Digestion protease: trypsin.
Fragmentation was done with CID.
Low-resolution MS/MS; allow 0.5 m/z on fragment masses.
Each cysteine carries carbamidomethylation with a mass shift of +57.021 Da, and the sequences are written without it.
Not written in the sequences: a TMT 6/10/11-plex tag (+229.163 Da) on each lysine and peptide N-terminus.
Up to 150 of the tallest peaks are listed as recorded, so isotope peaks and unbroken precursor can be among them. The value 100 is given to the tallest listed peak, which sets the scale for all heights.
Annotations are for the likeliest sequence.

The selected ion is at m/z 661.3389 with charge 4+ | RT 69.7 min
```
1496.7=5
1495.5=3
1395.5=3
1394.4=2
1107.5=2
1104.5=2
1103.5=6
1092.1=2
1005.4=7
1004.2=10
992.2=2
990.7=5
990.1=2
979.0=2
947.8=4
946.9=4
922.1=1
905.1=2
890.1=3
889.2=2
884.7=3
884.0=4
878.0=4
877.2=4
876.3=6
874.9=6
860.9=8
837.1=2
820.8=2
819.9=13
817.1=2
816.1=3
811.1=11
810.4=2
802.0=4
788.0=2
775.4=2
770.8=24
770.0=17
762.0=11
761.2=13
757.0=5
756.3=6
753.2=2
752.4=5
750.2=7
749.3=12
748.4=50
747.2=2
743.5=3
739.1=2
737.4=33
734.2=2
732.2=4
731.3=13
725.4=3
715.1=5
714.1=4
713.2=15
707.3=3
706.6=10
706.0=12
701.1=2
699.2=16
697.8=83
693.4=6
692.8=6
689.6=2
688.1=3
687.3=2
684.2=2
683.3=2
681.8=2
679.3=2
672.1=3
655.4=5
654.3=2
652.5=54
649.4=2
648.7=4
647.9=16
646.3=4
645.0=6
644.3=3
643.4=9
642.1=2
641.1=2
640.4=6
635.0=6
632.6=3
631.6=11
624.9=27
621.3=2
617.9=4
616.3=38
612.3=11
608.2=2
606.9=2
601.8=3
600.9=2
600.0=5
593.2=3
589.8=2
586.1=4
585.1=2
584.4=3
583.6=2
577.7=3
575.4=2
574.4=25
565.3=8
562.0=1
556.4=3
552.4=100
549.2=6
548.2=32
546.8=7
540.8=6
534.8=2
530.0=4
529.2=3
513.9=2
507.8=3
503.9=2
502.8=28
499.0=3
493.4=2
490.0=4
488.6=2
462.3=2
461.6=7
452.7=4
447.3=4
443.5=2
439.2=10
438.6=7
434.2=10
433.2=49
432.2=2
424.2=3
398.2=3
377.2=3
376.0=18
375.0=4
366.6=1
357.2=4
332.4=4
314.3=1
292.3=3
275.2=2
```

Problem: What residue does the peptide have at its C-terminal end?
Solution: The residue is lysine (K).

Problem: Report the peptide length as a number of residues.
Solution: Length: 19 residues.

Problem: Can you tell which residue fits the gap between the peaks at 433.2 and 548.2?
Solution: With a residue mass of 115.0, aspartate (D) matches the gap of 115.0.

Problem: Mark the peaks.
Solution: y1 376.0 | y1 M+1 377.2 | y2 433.2 | y2 M+1 434.2 | b6²⁺ 502.8 | y3 548.2 | y3 M+1 549.2 | b7²⁺ 552.4 | y9²⁺ 574.4 | b3 584.4 | y10²⁺ 624.9 | b9²⁺ 697.8 | y11²⁺ 706.0 | b4 713.2 | b4 M+1 714.1 | b10²⁺ 748.4 | y12-H2O²⁺ 761.2 | y12²⁺ 770.8 | y13-H2O²⁺ or y13-NH3²⁺ 811.1 | y13²⁺ 819.9 | b5 876.3 | b5 M+1 877.2 | b6 1004.2 | b6 M+1 1005.4 | b7 1103.5 | b7 M+1 1104.5

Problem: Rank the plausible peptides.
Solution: ILQEYQVQYTPQGDSDDGK
How sure: 99%

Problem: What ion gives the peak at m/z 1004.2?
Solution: m/z 1004.2, ion b6, the first 6 residues (ILQEYQ), charge 1+.